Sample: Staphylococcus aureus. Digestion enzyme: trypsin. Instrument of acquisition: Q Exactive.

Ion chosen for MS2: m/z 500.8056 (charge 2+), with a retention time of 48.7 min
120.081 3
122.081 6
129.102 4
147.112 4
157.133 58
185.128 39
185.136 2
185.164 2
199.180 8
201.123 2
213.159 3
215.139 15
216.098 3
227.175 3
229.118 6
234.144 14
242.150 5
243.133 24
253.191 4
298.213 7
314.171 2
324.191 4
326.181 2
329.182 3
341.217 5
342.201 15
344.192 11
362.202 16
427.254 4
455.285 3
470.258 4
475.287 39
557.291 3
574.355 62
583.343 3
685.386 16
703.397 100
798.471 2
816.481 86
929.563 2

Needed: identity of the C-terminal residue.
Lysine (K).

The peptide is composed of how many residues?
It has 9 residues.

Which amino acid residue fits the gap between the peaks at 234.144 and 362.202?
A gap of 128.058 fits glutamine (Q), residue mass 128.059.

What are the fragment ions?
147.112 → y1 +K
234.144 → y2 +S
362.202 → y3 +Q
475.287 → y4 +L
574.355 → y5 +V
703.397 → y6 +E
816.481 → y7 +I
929.563 → y8 +L
185.128 → b2 +AL
298.213 → b3 +I
427.254 → b4 +E
129.102 → y1-H2O
344.192 → y3-H2O
685.386 → y6-H2O
798.471 → y7-H2O
157.133 → a2
185.164 → VL-CO internal
199.180 → LI-CO internal
201.123 → EV-CO internal
213.159 → VL internal
215.139 → IE-CO internal
216.098 → QS internal
227.175 → LI internal
229.118 → EV internal
242.150 → LQ internal
243.133 → IE internal
324.191 → IEV-H2O internal
329.182 → LQS internal
341.217 → VLQ internal
342.201 → IEV internal
455.285 → LIEV internal
470.258 → EVLQ internal

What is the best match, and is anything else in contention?
ALIEVLQSK [99%]

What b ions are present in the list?
b2, b3 and b4.

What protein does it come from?
Lipoprotein (TMSFP482_07780, A0A5S9ETG3), residues 247 to 255; number of other genes with the same peptide: 4.